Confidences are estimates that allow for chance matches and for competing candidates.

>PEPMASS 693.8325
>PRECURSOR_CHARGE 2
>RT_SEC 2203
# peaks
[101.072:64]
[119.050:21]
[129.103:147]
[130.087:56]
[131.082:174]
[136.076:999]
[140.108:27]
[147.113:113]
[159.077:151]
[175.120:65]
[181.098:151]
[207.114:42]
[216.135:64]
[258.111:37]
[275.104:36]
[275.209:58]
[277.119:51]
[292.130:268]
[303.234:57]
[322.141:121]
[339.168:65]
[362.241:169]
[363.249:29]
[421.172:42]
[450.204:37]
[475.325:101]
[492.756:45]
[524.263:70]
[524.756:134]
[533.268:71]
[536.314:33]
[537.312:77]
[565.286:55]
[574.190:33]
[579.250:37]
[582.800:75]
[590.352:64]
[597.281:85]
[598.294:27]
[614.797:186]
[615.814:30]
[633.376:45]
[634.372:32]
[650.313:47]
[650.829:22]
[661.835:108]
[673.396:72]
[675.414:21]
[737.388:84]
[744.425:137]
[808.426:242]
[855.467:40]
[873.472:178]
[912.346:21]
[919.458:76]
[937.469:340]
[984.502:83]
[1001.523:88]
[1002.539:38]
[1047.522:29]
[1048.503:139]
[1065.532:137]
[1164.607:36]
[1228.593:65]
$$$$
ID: SAYQEAM(+15.99)DISKK [almost certain]
Mods: oxidation on M7; Precursor mass error: +0.6 ppm; Share of listed intensity explained: 78%; Bond coverage: 11 of 11; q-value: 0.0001; Species: Homo sapiens; Neutral mass: 1385.650 Da
Interpreted peaks: Imm-Q = 101.072, y1-H2O = 129.103, y1-NH3 = 130.087, a2 = 131.082, Imm-Y = 136.076, y1 = 147.113, b2 = 159.077, internal-SK = 216.135, internal-QE = 258.111, y2 = 275.209, internal-YQ = 292.130, b3 = 322.141, y3 = 362.241, internal-YQE = 421.172, b4 = 450.204, y4 = 475.325, y9-H2O++ = 524.263, y9-NH3++ = 524.756, y9++ = 533.268, y10-CH4SO++ = 582.800, y5 = 590.352, y10++ = 614.797, y11++ = 650.313, prec-CH4SO++ = 661.835, y6 = 737.388, y7-CH4SO = 744.425, y7 = 808.426, y8-CH4SO = 873.472, b8 = 912.346, y8-H2O = 919.458, y8 = 937.469, y9-CH4SO = 1001.523, y9-H2O = 1047.522, y9-NH3 = 1048.503, y9 = 1065.532, y10 = 1228.593

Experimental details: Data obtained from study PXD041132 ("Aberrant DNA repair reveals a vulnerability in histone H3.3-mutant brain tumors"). The sample analysed here came from Homo sapiens. Sample details: strain: U2OS; material: cells (histone gel bands from total extract). Cleavage enzyme: trypsin. Mass spectrometer Q Exactive HF, fragmentation HCD.